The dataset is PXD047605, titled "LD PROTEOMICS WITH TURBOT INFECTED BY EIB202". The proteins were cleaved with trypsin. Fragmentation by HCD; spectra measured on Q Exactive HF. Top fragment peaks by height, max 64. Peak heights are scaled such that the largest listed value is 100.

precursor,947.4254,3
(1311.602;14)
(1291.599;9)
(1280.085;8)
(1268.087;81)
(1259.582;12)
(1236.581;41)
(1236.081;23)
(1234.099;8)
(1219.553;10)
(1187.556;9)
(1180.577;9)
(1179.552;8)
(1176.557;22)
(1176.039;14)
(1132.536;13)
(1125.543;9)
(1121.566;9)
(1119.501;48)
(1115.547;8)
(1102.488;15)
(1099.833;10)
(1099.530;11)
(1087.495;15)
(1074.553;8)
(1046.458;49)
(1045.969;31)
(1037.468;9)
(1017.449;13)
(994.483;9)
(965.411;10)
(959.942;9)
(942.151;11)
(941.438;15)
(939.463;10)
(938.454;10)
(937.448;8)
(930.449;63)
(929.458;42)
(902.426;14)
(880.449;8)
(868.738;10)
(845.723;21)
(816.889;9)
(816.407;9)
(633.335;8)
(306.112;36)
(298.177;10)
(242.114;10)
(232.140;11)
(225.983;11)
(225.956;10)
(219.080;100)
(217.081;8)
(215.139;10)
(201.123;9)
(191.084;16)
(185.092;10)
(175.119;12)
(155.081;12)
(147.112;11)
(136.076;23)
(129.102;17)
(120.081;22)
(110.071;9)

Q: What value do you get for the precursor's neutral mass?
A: By the relation M = (m/z − 1.00728) × 3, M is 2839.254 Da.

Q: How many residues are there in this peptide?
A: 25 residues long.

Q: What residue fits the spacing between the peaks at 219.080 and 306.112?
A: Between the peaks lies a gap of 87.032, matching serine (S), for which the residue mass is 87.032.

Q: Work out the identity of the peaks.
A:
* 175.12 = y1 +R
* 965.41 = y8
* 1102.49 = y9 +H
* 902.43 = y15++
* 959.94 = y16++ +D
* 1017.45 = y17++ +D
* 1045.97 = y18++ +G
* 1119.50 = y19++ +F
* 1268.09 = y22++ +PSL
* 845.72 = y22+++
* 1311.60 = y23++ +S
* 219.08 = b2 +M[Oxidation]A
* 306.11 = b3 +S
* 1176.04 = b21++
* 1219.55 = b22++ +S
* 1037.47 = y18-NH3++
* 1087.50 = y19-CH4SO++
* 1236.08 = y22-CH4SO++
* 1259.58 = y22-NH3++
* 155.08 = b2-CH4SO
* 242.11 = b3-CH4SO
* 191.08 = a2
* 941.44 = p-H2O+++
* 185.09 = SP internal
* 201.12 = SL internal
* 298.18 = PSL internal
* 110.07 = imm H
* 120.08 = imm F
* 1236.58 = y22-CH4SO++ isotope

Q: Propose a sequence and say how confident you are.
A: M[Oxidation]ASPSLFGDDIQELAFHAEM[Oxidation]QSNNR
Certainty: 0.99
Runners-up: nothing close